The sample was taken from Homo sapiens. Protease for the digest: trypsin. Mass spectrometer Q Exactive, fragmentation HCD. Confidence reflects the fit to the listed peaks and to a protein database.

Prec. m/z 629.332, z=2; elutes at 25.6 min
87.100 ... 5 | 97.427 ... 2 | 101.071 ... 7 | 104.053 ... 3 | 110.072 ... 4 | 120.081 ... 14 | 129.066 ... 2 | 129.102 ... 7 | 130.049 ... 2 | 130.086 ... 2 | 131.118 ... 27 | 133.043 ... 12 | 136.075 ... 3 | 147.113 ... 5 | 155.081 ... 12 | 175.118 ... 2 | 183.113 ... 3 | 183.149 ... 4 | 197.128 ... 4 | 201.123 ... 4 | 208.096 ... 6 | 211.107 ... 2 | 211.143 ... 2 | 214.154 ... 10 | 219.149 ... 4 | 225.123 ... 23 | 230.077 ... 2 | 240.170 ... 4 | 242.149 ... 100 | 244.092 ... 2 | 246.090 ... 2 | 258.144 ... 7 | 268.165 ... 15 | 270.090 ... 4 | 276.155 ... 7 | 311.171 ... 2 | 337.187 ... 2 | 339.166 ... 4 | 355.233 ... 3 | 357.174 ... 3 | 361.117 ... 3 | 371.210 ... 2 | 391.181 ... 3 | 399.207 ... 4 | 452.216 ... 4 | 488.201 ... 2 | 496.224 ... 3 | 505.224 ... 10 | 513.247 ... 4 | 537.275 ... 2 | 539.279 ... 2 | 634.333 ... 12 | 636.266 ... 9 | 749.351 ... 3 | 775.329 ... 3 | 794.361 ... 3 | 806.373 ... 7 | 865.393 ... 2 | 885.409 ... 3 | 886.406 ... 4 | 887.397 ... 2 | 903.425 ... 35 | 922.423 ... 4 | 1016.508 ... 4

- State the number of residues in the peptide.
  11 amino acid residues.

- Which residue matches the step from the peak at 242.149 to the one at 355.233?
  Gap of 113.084 observed, consistent with residue mass 113.084 for leucine or isoleucine (L/I).

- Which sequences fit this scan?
  IQIPGIMNDEK
Conf.: 0.99

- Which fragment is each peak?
  y(1)	147.113
y(2)	276.155
y(3)	391.181
y(4)	505.224
y(5)	636.266
y(6)	749.351
y(7)	806.373
y(8)	903.425
y(8)(2+)	452.216
y(9)	1016.508
b(2)	242.149
b(3)	355.233
y(1)-H2O	129.102
y(1)-NH3	130.086
y(2)-H2O	258.144
y(4)-NH3	488.201
y(8)-H2O	885.409
y(8)-NH3	886.406
b(2)-NH3	225.123
a(2)	214.154
int PG	155.081
int IP-CO	183.149
int IP	211.143
int ND	230.077
int MN	246.090
int IPG	268.165
int MND	361.117
int PGIM	399.207
int PGIMN	513.247
immonium Q	101.071
immonium M	104.053
Probably mixed in: EVQVTMC(cam)IGAC(cam)PSQFR/3 at m/z 628.29, with y(1) 175.118, b(3) 357.174, y(4) 537.275, y(5) 634.333, y(6) 794.361, y(7) 865.393, y(8) 922.423